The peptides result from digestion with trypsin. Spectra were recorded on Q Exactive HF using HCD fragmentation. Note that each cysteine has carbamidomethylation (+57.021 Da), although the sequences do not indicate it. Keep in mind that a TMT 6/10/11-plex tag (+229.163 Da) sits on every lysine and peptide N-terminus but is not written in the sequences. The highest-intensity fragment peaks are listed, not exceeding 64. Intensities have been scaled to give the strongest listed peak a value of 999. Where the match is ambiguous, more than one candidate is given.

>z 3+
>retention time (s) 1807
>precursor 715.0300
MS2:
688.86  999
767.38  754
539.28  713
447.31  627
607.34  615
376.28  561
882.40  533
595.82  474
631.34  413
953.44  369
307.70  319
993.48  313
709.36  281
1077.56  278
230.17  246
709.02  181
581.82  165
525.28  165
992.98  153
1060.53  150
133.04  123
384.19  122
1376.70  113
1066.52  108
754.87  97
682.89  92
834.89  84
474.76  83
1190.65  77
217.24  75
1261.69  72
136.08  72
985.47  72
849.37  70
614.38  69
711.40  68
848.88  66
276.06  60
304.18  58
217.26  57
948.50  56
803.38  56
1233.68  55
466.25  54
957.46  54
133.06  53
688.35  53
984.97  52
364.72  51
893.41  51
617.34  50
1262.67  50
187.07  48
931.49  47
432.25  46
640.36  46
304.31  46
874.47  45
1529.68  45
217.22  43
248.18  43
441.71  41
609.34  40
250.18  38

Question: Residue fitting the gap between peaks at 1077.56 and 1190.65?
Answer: Peak-to-peak difference 113.09; matches leucine or isoleucine (L/I), residue mass 113.08.

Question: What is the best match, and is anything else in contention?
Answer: LRDNYGELADCCAK
Conf.: 99%

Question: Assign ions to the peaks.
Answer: 688.86 b10 2+ | 767.38 y4 | 539.28 b7 2+ | 447.31 y2 | 607.34 y3 | 376.28 y1 | 882.40 y5 | 595.82 b8 2+ | 631.34 b9 2+ | 953.44 y6 | 307.70 b3 2+ | 709.36 parent-NH3 3+ | 1077.56 b7 | 230.17 intact tag | 709.02 parent-H2O 3+ | 1060.53 b7-NH3 | 133.04 Imm-C(cam) | 384.19 y4 2+ | 1376.70 b10 | 1066.52 y7 | 474.76 b6 2+ | 1190.65 b8 | 136.08 Imm-Y | 614.38 b3 | 711.40 b4-NH3 | 848.88 b12 2+ | 276.06 internal-DC | 304.18 y3 2+ | 466.25 b6-NH3 2+ | 364.72 b4 2+ | 187.07 internal-GE | 931.49 b6-NH3 | 874.47 b5-NH3 | 1529.68 y11 | 441.71 y5 2+ | 250.18 b2 2+

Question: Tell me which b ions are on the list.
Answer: b2, b3, b4, b6, b7, b8, b9, b10 and b12.

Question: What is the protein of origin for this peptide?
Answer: Albumin (Alb, P02770), residues 104 to 117.

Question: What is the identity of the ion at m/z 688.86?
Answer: m/z 688.86: b10 2+, the first 10 residues (LRDNYGELAD), charge 2+.

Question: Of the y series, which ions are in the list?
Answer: y1, y2, y3, y4, y5, y6, y7 and y11.